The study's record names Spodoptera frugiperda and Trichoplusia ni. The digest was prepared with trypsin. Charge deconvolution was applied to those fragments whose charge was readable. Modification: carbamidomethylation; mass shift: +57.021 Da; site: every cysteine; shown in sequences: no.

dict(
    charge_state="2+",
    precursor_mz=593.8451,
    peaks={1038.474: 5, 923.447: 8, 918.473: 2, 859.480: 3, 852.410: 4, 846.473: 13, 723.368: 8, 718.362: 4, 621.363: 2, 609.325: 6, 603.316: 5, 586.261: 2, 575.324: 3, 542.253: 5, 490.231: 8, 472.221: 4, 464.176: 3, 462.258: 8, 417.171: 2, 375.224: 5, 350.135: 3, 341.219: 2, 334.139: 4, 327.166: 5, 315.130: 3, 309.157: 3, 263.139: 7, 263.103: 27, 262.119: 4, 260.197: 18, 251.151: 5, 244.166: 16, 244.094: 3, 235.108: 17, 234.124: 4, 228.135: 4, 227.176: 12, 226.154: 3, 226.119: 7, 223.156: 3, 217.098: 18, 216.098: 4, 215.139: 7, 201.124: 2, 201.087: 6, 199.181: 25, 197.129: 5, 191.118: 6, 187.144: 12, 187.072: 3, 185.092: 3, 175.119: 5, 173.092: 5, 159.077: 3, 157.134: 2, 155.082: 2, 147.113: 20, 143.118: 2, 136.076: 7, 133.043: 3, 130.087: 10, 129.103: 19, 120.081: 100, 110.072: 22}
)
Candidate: LLNPQTYIPK
Confidence: 99%
PTMs: none
Chemical formula: C56H91N13O15
Share of listed intensity explained: 24%
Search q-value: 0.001
Observed mass: 1185.676 Da
Peak assignments: 147.113 is y1, 244.166 is y2, 621.363 is y5, 846.473 is y7, 227.176 is b2, 341.219 is b3, 129.103 is y1-18, 130.087 is y1-17, 226.154 is y2-18, 199.181 is a2, 136.076 is imm(Y)